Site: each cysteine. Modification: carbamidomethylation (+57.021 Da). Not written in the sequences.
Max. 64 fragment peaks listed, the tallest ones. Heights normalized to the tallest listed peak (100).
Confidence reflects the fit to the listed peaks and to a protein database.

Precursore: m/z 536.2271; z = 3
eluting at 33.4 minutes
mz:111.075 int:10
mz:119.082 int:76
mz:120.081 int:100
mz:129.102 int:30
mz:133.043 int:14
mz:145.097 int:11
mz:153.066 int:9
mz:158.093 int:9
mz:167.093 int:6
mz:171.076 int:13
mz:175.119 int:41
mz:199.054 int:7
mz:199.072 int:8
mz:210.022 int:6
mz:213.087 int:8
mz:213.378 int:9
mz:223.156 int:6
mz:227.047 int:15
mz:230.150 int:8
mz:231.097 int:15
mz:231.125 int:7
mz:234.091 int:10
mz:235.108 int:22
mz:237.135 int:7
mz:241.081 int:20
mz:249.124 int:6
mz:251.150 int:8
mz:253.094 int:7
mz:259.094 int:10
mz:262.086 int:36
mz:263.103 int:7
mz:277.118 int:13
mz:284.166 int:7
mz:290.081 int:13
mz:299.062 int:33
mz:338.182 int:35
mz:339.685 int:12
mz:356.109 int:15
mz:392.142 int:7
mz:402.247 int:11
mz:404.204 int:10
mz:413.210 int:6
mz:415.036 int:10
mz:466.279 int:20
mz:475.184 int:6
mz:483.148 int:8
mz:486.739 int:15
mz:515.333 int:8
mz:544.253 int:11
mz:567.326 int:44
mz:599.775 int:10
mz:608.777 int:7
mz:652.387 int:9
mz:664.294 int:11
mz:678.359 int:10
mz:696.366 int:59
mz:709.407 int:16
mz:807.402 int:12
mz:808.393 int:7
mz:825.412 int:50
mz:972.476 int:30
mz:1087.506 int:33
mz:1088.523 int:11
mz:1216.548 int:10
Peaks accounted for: 120.081: imm F, 696.366: y5, 825.412: y6, 567.326: y4, 175.119: y1, 262.086: b2, 338.182: y2, 1087.506: y8, 972.476: y7, 235.108: int DF-CO, 241.081: int EE-H2O, 466.279: y3, 486.739: y7++, 231.097: int ET, 133.043: imm C(cam), 290.081: int CE, 277.118: int FE, 339.685: y5-H2O++, 807.402: y6-H2O, 544.253: y8++, 664.294: y10-H2O++, 1216.548: y9, 678.359: y5-H2O, 259.094: int EE, 599.775: y9-H2O++, 234.091: a2, 404.204: y6-H2O++, 158.093: y1-NH3, 213.087: int ET-H2O, 230.150: int TK, 608.777: y9++, 808.393: y6-NH3, 284.166: y4++, 263.103: int DF, 392.142: int EDF, 413.210: y6++, 249.124: int FE-CO
Matches: {"TCEEDFEETKYR": "almost certain"}
Molecular formula: C67H99N17O27S
Calculated monoisotopic mass: 1605.6617 Da
Intensity explained: 67%
Cleavages seen: 10 of 11
From protein: Uncharacterized protein (DPMN_121836, A0A9D4GNJ1)
Position in protein: 345-356
Order not shown by the fragments: T1-C2

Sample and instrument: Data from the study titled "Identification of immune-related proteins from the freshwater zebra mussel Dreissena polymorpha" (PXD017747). Sample source (organism): Dreissena polymorpha. Enzyme used for proteolysis: trypsin. Mass spectrometer: Q Exactive HF.